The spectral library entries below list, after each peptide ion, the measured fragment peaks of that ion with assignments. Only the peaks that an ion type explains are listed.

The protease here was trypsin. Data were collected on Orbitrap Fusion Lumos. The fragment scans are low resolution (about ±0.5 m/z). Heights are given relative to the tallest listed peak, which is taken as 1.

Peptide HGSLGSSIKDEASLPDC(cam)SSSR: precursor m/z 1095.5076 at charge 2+
167.2/0.059 [a2]
175.1/0.231 [y1]
195.0/0.562 [b2]
245.0/0.082 [y2-NH3]
262.0/0.048 [y2]
264.2/0.083 [b3-H2O]
282.1/0.522 [b3]
349.2/0.103 [y3]
367.2/0.111 [a4]
377.1/0.059 [b4-H2O]
395.1/0.305 [b4]
424.2/0.080 [a5]
436.3/0.088 [y4]
452.1/0.184 [b5]
511.3/0.087 [a6]
521.2/0.125 [b6-H2O]
539.3/0.253 [b6]
596.2/0.982 [y5]
597.2/0.345 [y5 13C]
608.2/0.199 [b7-H2O]
626.2/0.234 [b7]
694.1/0.113 [y6-NH3]
711.3/0.249 [a8 or y6]
721.4/0.143 [b8-H2O]
731.5/0.090 [b15-H2O^2+]
739.4/0.098 [b8]
740.3/0.102 [b15^2+]
791.3/0.150 [y7-NH3]
808.2/1.000 [y7]
1651.8/0.064 [y15]
1652.7/0.069 [y15 13C]
Confidence in the match: very high

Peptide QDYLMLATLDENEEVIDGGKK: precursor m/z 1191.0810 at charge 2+
136.1/0.326 [Y immonium]
226.2/0.162 [b2-H2O]
244.1/0.696 [b2]
389.2/0.833 [y4]
407.2/1.000 [b3]
408.1/0.241 [b3 13C]
492.2/0.166 [a4]
502.3/0.237 [b4-H2O]
503.2/0.490 [b4-NH3]
504.2/0.530 [y5]
505.2/0.234 [y5 13C]
520.2/0.296 [b4]
617.3/0.386 [y6]
618.3/0.188 [y6 13C]
633.2/0.178 [b5-H2O]
634.3/0.203 [b5-NH3]
651.3/0.128 [b5]
716.4/0.249 [y7]
717.3/0.096 [y7 13C]
747.3/0.071 [b6-NH3]
817.4/0.067 [b7-H2O]
845.4/0.066 [y8]
1617.8/0.059 [y15]
Confidence in the match: very high

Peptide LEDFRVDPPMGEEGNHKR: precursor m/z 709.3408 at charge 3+
110.1/0.112 [H immonium]
175.2/0.366 [y1]
215.2/0.385 [a2]
220.6/0.067 [y3^2+]
243.2/0.167 [b2]
306.3/0.159 [y5^2+]
370.8/0.180 [y6^2+]
438.3/0.305 [b7^2+]
463.9/0.228 [y8^2+]
486.8/0.266 [b8^2+]
529.3/0.134 [y9^2+]
577.7/0.152 [y10^2+]
611.3/0.321 [y5]
612.2/0.139 [y5 13C]
626.2/0.152 [y11^2+]
724.4/0.086 [y13-H2O^2+]
740.2/0.259 [y6]
760.5/0.090 [b6]
869.3/0.131 [y7]
875.4/1.000 [b7]
909.4/0.101 [y8-NH3]
926.3/0.422 [y8]
972.3/0.197 [b8]
Confidence in the match: very high